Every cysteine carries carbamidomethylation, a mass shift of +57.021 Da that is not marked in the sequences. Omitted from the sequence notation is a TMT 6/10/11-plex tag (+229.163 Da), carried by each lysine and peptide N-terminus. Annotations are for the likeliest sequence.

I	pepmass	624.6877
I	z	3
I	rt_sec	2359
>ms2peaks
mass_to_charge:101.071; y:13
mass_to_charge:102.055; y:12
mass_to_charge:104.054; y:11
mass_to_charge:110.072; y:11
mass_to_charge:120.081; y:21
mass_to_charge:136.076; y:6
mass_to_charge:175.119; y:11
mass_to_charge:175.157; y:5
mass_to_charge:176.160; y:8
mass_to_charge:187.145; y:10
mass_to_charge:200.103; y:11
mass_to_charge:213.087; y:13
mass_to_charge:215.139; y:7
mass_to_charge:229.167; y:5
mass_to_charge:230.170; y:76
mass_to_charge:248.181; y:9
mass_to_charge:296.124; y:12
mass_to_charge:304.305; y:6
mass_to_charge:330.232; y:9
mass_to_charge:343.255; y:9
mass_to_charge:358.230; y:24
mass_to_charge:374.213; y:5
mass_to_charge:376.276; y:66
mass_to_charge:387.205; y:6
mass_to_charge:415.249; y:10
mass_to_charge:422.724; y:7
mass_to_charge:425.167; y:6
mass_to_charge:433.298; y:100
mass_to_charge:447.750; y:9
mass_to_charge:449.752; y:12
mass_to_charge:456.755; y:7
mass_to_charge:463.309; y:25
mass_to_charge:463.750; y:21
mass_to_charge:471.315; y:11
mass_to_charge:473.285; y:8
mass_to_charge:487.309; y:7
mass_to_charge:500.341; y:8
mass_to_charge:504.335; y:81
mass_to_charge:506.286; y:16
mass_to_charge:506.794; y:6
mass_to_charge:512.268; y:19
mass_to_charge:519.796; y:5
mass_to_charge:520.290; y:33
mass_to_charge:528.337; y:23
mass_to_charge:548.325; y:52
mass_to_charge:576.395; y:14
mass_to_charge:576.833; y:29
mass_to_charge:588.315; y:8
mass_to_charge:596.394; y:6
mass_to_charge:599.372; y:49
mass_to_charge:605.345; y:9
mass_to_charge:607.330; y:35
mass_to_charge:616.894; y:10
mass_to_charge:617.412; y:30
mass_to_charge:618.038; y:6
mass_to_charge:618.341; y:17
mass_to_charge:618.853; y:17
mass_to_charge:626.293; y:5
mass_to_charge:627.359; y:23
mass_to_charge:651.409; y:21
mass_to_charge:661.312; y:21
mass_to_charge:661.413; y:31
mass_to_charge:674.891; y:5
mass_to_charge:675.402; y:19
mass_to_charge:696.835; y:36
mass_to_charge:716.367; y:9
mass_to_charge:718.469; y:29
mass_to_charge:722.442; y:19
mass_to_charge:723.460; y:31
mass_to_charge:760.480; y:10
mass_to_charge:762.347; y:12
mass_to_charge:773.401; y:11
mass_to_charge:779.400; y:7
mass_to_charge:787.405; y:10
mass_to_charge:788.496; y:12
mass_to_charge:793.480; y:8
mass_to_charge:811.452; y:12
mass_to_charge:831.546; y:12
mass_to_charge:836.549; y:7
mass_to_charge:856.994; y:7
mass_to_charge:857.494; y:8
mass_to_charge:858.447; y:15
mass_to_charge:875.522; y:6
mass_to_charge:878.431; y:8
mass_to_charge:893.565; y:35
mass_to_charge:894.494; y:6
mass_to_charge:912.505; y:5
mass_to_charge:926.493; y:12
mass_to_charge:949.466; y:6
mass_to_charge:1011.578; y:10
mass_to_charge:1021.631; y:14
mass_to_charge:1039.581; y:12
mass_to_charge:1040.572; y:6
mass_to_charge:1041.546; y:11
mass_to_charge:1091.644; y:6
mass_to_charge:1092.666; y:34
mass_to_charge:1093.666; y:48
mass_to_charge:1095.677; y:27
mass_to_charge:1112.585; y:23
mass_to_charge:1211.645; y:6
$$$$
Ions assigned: 376.276 y1+, 433.298 y2+, 548.325 y3+, 661.413 y4+, 760.480 y5+, 343.255 b1+, 471.315 b2+, 599.372 b3+, 811.452 b5+, 912.505 b6+, 1041.546 b7+, 1112.585 b8+, 1211.645 b9+, 894.494 b6-H2O+, 101.071 immonium Q, 102.055 immonium E, 230.170 whole tag
First choice: LQQPDTEAVLN[Deamidated]GK
Confidence: almost certain
Chemical formula: C76[13C]8H140N18[15N]2O27; Mass error: +0.4 ppm; Share of listed intensity explained: 29%; Protein: Methylosome subunit pICln (Clns1a, Q04753)

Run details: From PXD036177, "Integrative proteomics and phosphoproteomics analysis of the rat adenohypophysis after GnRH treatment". This one is from Rattus norvegicus. Experimental condition: material: adenohypophysis; multiplexed conditions: negative control and GnRH (gonadorelin) treated. For digestion, trypsin was used. Fragmentation was carried out by HCD, with Q Exactive HF as the instrument.